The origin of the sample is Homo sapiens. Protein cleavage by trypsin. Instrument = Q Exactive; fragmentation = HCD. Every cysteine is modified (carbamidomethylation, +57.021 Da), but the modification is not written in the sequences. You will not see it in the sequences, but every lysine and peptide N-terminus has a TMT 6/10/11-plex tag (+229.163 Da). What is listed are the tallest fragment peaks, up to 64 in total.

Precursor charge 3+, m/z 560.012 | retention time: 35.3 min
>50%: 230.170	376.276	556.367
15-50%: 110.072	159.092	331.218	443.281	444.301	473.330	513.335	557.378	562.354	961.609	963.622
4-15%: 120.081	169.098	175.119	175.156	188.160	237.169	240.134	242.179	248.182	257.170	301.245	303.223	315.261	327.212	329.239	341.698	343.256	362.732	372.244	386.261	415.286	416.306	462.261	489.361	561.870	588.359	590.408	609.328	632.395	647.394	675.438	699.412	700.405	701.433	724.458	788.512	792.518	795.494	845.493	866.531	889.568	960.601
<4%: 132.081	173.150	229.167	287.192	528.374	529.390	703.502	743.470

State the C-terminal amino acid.
Residue: lysine (K).

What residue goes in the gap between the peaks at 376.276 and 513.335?
Gap 137.059: histidine (H), residue mass 137.059.

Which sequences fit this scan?
AAALPAAALWHK
Probability: 0.99

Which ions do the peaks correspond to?
110.072 -> imm H | 159.092 -> imm W | 169.098 -> internal PA | 230.170 -> intact tag | 240.134 -> internal PAA | 257.170 -> y(2)++ | 341.698 -> y(3)-NH3++ | 372.244 -> b(2)+ | 376.276 -> y(1)+ | 415.286 -> a(3)+ | 443.281 -> b(3)+ | 513.335 -> y(2)+ | 528.374 -> a(4)+ | 556.367 -> b(4)+ | 699.412 -> y(3)+ | 724.458 -> b(6)+ | 795.494 -> b(7)+ | 866.531 -> b(8)+ | 961.609 -> b(9)-H2O+

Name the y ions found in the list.
y1, y2 and y3.

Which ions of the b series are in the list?
b2, b3, b4, b6, b7 and b8.

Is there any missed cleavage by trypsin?
Zero missed sites.

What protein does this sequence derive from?
Antigen peptide transporter 1 (TAP1, Q03518), residues 145 to 156.